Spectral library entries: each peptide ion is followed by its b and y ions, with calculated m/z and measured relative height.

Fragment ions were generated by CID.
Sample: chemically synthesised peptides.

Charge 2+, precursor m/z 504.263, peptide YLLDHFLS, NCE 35
{219.134, 0.04} y2,
{277.155, 0.48} b2,
{366.202, 0.02} y3,
{390.239, 0.07} b3,
{395.200, 0.09} b6++,
{422.732, 0.03} y7++,
{451.742, 0.73} b7++,
{618.288, 0.15} y5,
{642.325, 0.04} b5,
{731.372, 1.00} y6,
{789.393, 0.36} b6,
{844.456, 0.03} y7,
{902.477, 0.57} b7

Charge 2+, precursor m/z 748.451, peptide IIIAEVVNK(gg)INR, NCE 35
{227.175, 0.10} b2,
{289.162, 0.30} y2,
{340.259, 0.10} b3,
{402.246, 0.29} y3,
{411.297, 0.10} b4,
{429.251, 0.01} y6++,
{478.785, 0.02} y7++,
{540.339, 0.17} b5,
{543.307, 0.03} y8++,
{578.825, 0.19} y9++,
{635.367, 0.65} y10++,
{639.408, 0.39} b6,
{644.384, 0.30} y4,
{691.909, 0.23} y11++,
{738.476, 0.32} b7,
{758.427, 0.94} y5,
{852.519, 0.10} b8,
{857.495, 1.00} y6,
{956.564, 0.54} y7,
{1085.606, 0.40} y8,
{1094.657, 0.17} b9,
{1156.643, 0.35} y9,
{1207.741, 0.25} b10,
{1269.727, 0.16} y10,
{1321.784, 0.11} b11

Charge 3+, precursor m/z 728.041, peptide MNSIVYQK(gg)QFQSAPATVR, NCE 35
{246.091, 0.12} b2,
{272.166, 0.04} y5++,
{333.123, 0.08} b3,
{375.235, 0.02} y3,
{415.230, 0.04} y8++,
{446.272, 0.05} y4,
{488.764, 0.05} y9++,
{539.771, 0.03} b8++,
{543.325, 0.97} y5,
{545.275, 0.17} b5,
{552.793, 0.06} y10++,
{603.800, 0.05} b9++,
{614.362, 0.20} y6,
{673.862, 0.21} y11++,
{701.394, 0.49} y7,
{708.339, 0.13} b6,
{737.892, 0.05} y12++,
{741.364, 0.01} b11++,
{784.880, 0.08} b12++,
{819.423, 1.00} y13++,
{820.398, 0.36} b13++,
{829.453, 0.22} y8,
{836.397, 0.09} b7,
{868.958, 0.56} y14++,
{904.443, 0.02} b15++,
{925.500, 0.20} y15++,
{954.967, 0.02} b16++,
{969.016, 0.36} y16++,
{976.521, 0.16} y9,
{1004.501, 0.01} b17++,
{1026.037, 0.05} y17++,
{1078.535, 0.09} b8,
{1104.580, 0.04} y10,
{1206.594, 0.06} b9,
{1346.718, 0.01} y11,
{1353.662, 0.01} b10

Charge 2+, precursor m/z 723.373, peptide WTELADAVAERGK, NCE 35
{288.134, 0.10} b2,
{360.235, 0.17} y3,
{365.714, 0.05} y7++,
{417.177, 0.19} b3,
{423.227, 0.01} y8++,
{458.746, 0.01} y9++,
{489.278, 0.23} y4,
{515.288, 0.10} y10++,
{530.261, 0.19} b4,
{560.315, 0.86} y5,
{579.809, 0.65} y11++,
{601.298, 0.13} b5,
{621.809, 0.10} b11++,
{630.333, 0.45} y12++,
{650.320, 0.11} b12++,
{659.383, 0.96} y6,
{716.325, 0.11} b6,
{730.421, 1.00} y7,
{787.362, 0.08} b7,
{845.448, 0.95} y8,
{886.430, 0.12} b8,
{916.485, 0.99} y9,
{957.468, 0.06} b9,
{1029.569, 0.49} y10,
{1086.510, 0.06} b10,
{1158.611, 0.38} y11,
{1242.611, 0.12} b11,
{1259.659, 0.06} y12,
{1299.633, 0.08} b12

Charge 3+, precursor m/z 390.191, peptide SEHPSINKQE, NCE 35
{148.060, 0.08} y1,
{217.082, 0.07} b2,
{226.100, 0.02} b4++,
{259.632, 0.18} y4++,
{269.616, 0.14} b5++,
{276.119, 0.06} y2,
{316.174, 0.08} y5++,
{326.158, 0.22} b6++,
{354.141, 0.29} b3,
{359.690, 0.02} y6++,
{383.180, 0.07} b7++,
{404.214, 0.18} y3,
{408.217, 0.81} y7++,
{447.227, 0.05} b8++,
{451.194, 0.03} b4,
{476.746, 0.27} y8++,
{511.257, 0.12} b9++,
{518.257, 1.00} y4,
{538.226, 0.25} b5,
{541.267, 0.15} y9++,
{631.341, 0.09} y5,
{651.310, 0.11} b6,
{765.353, 0.02} b7,
{893.448, 0.04} b8

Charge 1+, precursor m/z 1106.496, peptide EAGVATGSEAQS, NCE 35
{357.177, 0.01} b4,
{428.214, 0.04} b5,
{521.220, 0.02} y5,
{529.262, 0.03} b6,
{578.242, 0.07} y6,
{586.283, 0.04} b7,
{673.315, 0.08} b8,
{679.289, 0.39} y7,
{750.326, 0.39} y8,
{802.358, 0.20} b9,
{849.395, 0.03} y9,
{873.395, 0.37} b10,
{906.416, 0.19} y10,
{977.453, 0.02} y11,
{1001.453, 1.00} b11

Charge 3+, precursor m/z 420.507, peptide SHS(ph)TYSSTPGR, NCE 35
{165.100, 0.12} y3++,
{175.119, 0.17} y1,
{196.552, 0.12} b3++,
{215.624, 0.12} y4++,
{232.140, 0.01} y2,
{247.076, 0.02} b4++,
{259.140, 0.10} y5++,
{302.656, 0.27} y6++,
{328.607, 0.51} b5++,
{329.193, 1.00} y3,
{372.123, 0.41} b6++,
{384.188, 0.30} y7++,
{415.639, 0.08} b7++,
{430.241, 0.32} y4,
{434.712, 0.03} y8++,
{466.163, 0.54} b8++,
{514.690, 0.07} b9++,
{517.273, 0.25} y5,
{518.211, 0.13} y9++,
{543.200, 0.13} b10++,
{586.740, 0.03} y10++,
{604.305, 0.14} y6,
{656.208, 0.26} b5,
{743.240, 0.08} b6,
{830.272, 0.01} b7,
{931.319, 0.03} b8

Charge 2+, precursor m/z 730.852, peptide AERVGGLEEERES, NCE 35
{357.188, 0.16} b3,
{391.194, 0.34} y3,
{446.206, 0.02} y7++,
{456.257, 0.04} b4,
{471.238, 0.03} b9++,
{474.717, 0.02} y8++,
{503.228, 0.03} y9++,
{513.278, 0.07} b5,
{520.236, 0.60} y4,
{535.759, 0.03} b10++,
{552.762, 0.07} y10++,
{570.299, 0.05} b6,
{613.810, 0.52} b11++,
{630.813, 1.00} y11++,
{649.279, 0.55} y5,
{678.331, 0.57} b12++,
{683.383, 0.50} b7,
{695.334, 0.07} y12++,
{778.321, 0.06} y6,
{812.426, 0.43} b8,
{891.405, 0.06} y7,
{941.469, 0.83} b9,
{948.427, 0.19} y8,
{1005.448, 0.53} y9,
{1070.511, 0.33} b10,
{1104.517, 0.26} y10

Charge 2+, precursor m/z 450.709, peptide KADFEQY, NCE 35
{182.081, 0.85} y1,
{310.140, 0.20} y2,
{315.166, 0.10} b3,
{360.172, 0.75} b6++,
{439.182, 0.15} y3,
{462.235, 0.05} b4,
{591.277, 0.30} b5,
{701.278, 0.10} y5,
{719.336, 1.00} b6,
{772.315, 0.05} y6

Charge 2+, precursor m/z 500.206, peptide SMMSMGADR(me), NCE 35
{189.135, 0.04} y1,
{219.080, 0.34} b2,
{304.162, 0.07} y2,
{350.120, 0.19} b3,
{375.199, 0.10} y3,
{391.170, 0.39} y7++,
{432.220, 0.82} y4,
{437.152, 0.14} b4,
{456.690, 0.03} y8++,
{563.261, 0.29} y5,
{568.193, 0.26} b5,
{625.214, 0.05} b6,
{650.293, 0.72} y6,
{696.251, 0.04} b7,
{781.333, 1.00} y7,
{811.278, 0.03} b8

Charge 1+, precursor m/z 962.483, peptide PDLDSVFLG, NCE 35
{326.171, 0.05} b3,
{441.198, 0.77} b4,
{522.292, 0.02} y5,
{528.230, 0.07} b5,
{627.298, 0.26} b6,
{750.403, 0.01} y7,
{774.367, 0.48} b7,
{887.451, 1.00} b8

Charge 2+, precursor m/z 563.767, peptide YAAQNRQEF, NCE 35
{166.086, 0.03} y1,
{235.108, 0.22} b2,
{295.129, 0.03} y2,
{306.145, 0.08} b3,
{352.677, 0.02} b6++,
{411.199, 0.02} y6++,
{416.707, 0.08} b7++,
{423.187, 0.02} y3,
{434.203, 0.08} b4,
{446.717, 0.26} y7++,
{481.228, 1.00} b8++,
{482.236, 0.04} y8++,
{548.246, 0.04} b5,
{579.289, 0.08} y4,
{693.331, 0.25} y5,
{704.347, 0.09} b6,
{821.390, 0.16} y6,
{832.406, 0.17} b7,
{892.427, 0.36} y7,
{961.449, 0.07} b8,
{963.464, 0.03} y8

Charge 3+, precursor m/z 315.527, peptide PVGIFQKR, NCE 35
{175.119, 0.08} y1,
{197.128, 0.08} b2,
{254.150, 0.01} b3,
{289.674, 0.09} y4++,
{303.214, 0.17} y2,
{346.216, 0.03} y5++,
{367.234, 0.13} b4,
{374.727, 1.00} y6++,
{424.261, 0.91} y7++,
{431.272, 0.07} y3,
{514.302, 0.02} b5,
{578.341, 0.06} y4